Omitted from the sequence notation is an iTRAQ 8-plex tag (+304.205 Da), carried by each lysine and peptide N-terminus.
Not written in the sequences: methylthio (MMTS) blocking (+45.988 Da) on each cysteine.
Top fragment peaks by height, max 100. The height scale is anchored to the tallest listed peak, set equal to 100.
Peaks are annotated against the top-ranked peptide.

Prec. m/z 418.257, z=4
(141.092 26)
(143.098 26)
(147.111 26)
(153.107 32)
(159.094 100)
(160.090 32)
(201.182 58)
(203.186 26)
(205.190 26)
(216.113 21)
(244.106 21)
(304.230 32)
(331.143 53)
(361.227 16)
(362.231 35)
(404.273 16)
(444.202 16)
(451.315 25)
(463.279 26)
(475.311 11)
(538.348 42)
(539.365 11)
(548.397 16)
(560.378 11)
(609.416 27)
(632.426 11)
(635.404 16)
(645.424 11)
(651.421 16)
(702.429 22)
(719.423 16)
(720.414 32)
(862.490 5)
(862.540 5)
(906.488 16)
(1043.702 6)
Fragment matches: {"y(2)": 538.348, "b(1)": 362.231, "b(5)": 720.414, "b(2)": 463.279, "y(1)": 451.315, "b(6)": 906.488}
Peptide matches:
1) GTLSGWILSK	0.99
PTMs: only the fixed ones
Formula: C63[13C]14H128N18[15N]2O20
Monoisotopic mass: 1669.0024 Da
Intensity explained: 20%
Bonds covered: 6 of 9
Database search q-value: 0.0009
Source protein: Calnexin (CANX, P27824)

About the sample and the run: The sample was taken from Homo sapiens. The sample: strain: Calu-3; material: cells. The protease used was trypsin. The instrument used was TripleTOF 5600.